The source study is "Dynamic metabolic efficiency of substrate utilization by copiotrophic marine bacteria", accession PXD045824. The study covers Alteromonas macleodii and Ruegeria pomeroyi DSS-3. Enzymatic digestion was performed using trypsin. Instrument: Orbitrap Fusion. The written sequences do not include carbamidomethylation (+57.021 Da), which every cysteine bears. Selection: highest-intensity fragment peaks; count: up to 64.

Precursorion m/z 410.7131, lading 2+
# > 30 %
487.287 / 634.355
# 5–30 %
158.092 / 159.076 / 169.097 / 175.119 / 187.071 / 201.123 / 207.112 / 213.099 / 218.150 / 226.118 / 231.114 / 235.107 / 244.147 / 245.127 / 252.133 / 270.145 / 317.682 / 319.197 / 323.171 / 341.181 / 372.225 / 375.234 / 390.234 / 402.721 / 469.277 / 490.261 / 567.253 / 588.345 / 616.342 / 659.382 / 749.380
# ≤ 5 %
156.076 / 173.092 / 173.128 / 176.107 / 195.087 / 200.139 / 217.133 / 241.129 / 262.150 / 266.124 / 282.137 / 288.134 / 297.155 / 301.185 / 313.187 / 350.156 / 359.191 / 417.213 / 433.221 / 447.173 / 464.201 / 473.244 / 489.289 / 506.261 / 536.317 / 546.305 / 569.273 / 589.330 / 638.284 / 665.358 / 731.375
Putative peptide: ADFPATAK - 0.99
PTMs: none
Calculated mass: 819.4127 Da
Error: -1.2 ppm
Share of listed intensity explained: 66%
Bonds covered: 6 of 7
Measured neutral mass: 819.412 Da
Order taken from the database: A7-K8
Annotated peaks: 159.076 [a2] | 169.097 [int PA] | 173.092 [int AT] | 187.071 [b2] | 200.139 [y2-H2O] | 201.123 [y2-NH3] | 217.133 [int FP-CO] | 218.150 [y2] | 244.147 [y5++] | 245.127 [int FP] | 252.133 [int PAT-H2O] | 270.145 [int PAT] | 301.185 [y3-H2O] | 317.682 [y6++] | 319.197 [y3] | 341.181 [int PATA] | 372.225 [y4-H2O] | 390.234 [y4] | 417.213 [int FPAT] | 469.277 [y5-H2O] | 487.287 [y5] | 616.342 [y6-H2O] | 634.355 [y6] | 731.375 [y7-H2O] | 749.380 [y7]
Likely interfering peptide: AGHTEAAVDISR [z=3] - 175.119 [y1] | 262.150 [y2] | 266.124 [b3] | 375.234 [y3] | 490.261 [y4] | 567.253 [b6] | 589.330 [y5] | 638.284 [b7]